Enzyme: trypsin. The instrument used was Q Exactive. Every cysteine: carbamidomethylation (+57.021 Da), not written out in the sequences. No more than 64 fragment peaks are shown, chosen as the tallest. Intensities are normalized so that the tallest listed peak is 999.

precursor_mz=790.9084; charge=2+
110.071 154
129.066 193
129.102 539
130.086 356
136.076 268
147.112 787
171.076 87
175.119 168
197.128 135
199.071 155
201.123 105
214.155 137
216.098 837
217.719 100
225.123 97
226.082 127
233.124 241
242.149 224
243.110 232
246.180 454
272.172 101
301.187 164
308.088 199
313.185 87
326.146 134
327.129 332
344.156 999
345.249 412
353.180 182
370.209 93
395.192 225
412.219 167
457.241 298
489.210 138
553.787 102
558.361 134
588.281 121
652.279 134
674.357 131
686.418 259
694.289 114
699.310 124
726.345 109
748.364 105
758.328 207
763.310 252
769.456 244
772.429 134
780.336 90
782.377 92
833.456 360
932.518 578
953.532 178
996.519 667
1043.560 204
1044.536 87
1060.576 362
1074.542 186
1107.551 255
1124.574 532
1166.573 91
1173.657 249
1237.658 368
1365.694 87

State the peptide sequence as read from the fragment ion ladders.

The neutral mass calculated from the precursor m/z 790.9084 and charge 2+ is 1579.802 Da.

The y series is read from the C-terminus and starts from water plus a proton (19.018):
y1 147.112: +128.094 = K
y2 246.180: +99.068 = V
y3 345.249: +99.069 = V
y5 558.361: +213.112 = maybe G + R, or N + V; order not shown
y6 686.418: +128.057 = Q
y7 833.456: +147.038 = M(+15.99)
y8 996.519: +163.063 = Y
y9 1124.574: +128.055 = Q
y10 1237.658: +113.084 = L/I
The gap from the last y ion to the whole peptide (MH+) is 343.15, which corresponds to a stretch that the mass alone does not identify

b series from the N-terminal end, starting value H+ (1.007):
b2 216.098: +215.091 = maybe N + T, or Q + S; order not shown
b3 344.156: +128.058 = Q
b4 457.241: +113.085 = L/I
b6 748.364: +291.123 = maybe Q + Y; order not shown

That gives [215.091]QLQYM(ox)Q[213.112]VVK; these steps do not settle the rest. Each L may be isoleucine.

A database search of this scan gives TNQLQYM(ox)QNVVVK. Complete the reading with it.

Gap 215.091 -> TN (215.091)
Gap 213.112 -> NV (213.111)
Total: 1579.803 Da calculated, 1579.802 Da from the precursor.

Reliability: secure, 99%
Annotation:
y1 +K 147.112
y2 +V 246.180
y3 +V 345.249
y5 +NV 558.361
y6 +Q 686.418
y7 +M(ox) 833.456
y8 +Y 996.519
y9 +Q 1124.574
y10 +L 1237.658
b2 +TN 216.098
b3 +Q 344.156
b4 +L 457.241
b6 +QY 748.364
y1-H2O 129.102
y1-NH3 130.086
y7-CH4SO 769.456
y8-CH4SO 932.518
y9-CH4SO 1060.576
y9-NH3 1107.551
y10-CH4SO 1173.657
b2-NH3 199.071
b3-H2O 326.146
b3-NH3 327.129
int. QL-CO 214.155
int. QL 242.149
int. NQ 243.110
int. NVV 313.185
int. QLQ 370.209
int. M(ox)QNV 489.210
imm(Y) 136.076